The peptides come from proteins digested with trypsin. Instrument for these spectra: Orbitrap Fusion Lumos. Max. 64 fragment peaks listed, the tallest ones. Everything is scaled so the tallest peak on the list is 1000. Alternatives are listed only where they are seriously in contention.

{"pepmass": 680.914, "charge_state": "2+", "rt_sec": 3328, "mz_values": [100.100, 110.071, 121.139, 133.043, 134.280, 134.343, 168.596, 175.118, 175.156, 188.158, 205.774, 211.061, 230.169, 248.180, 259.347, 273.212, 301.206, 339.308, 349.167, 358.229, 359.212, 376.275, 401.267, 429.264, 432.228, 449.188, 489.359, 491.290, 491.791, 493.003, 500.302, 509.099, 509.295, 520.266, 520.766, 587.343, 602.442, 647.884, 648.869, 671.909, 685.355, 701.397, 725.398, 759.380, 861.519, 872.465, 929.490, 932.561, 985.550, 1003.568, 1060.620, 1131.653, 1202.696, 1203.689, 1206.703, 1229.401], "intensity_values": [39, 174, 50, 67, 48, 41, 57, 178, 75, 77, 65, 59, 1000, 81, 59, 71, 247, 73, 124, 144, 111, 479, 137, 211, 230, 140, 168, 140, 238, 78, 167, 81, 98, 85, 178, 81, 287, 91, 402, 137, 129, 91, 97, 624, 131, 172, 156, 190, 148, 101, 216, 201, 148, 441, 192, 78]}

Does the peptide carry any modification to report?
Affirmative: a TMT 6/10/11-plex tag on the N-terminus and a TMT 6/10/11-plex tag on K10.

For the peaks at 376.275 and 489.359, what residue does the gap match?
Gap 113.084: leucine or isoleucine (L/I), residue mass 113.084.

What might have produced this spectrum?
1. (tmt)-AGAAGSDLLK(tmt) [99%]

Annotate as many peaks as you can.
230.169 (tag ion), 273.212 (a1), 301.206 (b1), 358.229 (b2), 376.275 (y1), 401.267 (a3), 429.264 (b3), 489.359 (y2), 500.302 (b4), 602.442 (y3), 671.909 (parent-H2O++), 759.380 (b7), 861.519 (y6), 872.465 (b8), 932.561 (y7), 985.550 (b9), 1060.620 (y9)

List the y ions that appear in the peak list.
y1, y2, y3, y6, y7 and y9.